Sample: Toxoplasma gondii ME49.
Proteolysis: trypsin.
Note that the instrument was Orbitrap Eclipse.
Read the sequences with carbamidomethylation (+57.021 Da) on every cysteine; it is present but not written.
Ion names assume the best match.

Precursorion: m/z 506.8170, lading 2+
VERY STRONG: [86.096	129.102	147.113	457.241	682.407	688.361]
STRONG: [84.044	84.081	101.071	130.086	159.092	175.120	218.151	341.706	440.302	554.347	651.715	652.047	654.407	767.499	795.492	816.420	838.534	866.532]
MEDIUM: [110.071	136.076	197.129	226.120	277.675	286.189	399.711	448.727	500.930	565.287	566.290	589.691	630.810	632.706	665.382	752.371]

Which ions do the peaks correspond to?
{"b6": 682.41, "imm. L/I": 86.10, "y1-H2O": 129.10, "y1": 147.11, "b8": 866.53, "b7": 795.49, "imm. K-NH3": 84.08, "b5": 554.35, "a7": 767.50, "y1-NH3": 130.09, "y2": 218.15, "a8": 838.53, "imm. Q-NH3": 84.04, "b6^2": 341.71, "b4": 440.30, "imm. Q": 101.07, "a6": 654.41, "b5^2": 277.68, "b6-NH3": 665.38}

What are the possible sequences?
RGLINQLAK 0.99

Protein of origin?
Rhoptry neck protein RON8 (RON8, S8F1T4), residues 1259 to 1267.

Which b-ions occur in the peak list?
b4, b5, b6, b7 and b8.

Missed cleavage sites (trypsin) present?
1 missed: after R1.